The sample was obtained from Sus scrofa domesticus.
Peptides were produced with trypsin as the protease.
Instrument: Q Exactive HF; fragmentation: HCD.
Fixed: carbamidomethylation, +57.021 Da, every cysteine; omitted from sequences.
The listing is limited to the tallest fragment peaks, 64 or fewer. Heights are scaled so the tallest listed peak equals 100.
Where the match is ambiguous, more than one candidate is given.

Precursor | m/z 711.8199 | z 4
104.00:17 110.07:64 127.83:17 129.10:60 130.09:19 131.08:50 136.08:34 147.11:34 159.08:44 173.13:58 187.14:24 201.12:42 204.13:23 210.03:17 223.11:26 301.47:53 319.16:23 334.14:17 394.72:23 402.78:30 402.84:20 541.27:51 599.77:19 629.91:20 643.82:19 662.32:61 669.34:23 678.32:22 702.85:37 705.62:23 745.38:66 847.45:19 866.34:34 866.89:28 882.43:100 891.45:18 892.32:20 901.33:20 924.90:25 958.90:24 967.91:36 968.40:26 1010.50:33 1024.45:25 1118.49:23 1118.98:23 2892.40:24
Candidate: SASYTVSTISDGAGYSHDYPSEHLN[+0.9840]GK
Match confidence: probable, 90%
Alternatives: nothing close
Monoisotopic mass: 2843.2522 Da
Mass error: -0.6 ppm
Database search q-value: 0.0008
Protein: Calcitonin gene-related peptide type 1 receptor (CALCRL, Q8WN93)
Protein positions: 419-445
Measured neutral mass: 2843.250 Da
Fragment annotation: 147.11 y1 +K, 204.13 y2 +G, 319.16 y3 +N[+0.9840], 882.43 y8, 866.89 y16^2, 967.91 y18^2 +SD, 1024.45 y19^2 +I, 1118.49 y21^2 +ST, 159.08 b2 +SA, 129.10 y1-H2O, 130.09 y1-NH3, 958.90 y18-H2O^2, 131.08 a2, 110.07 H immonium, 136.08 Y immonium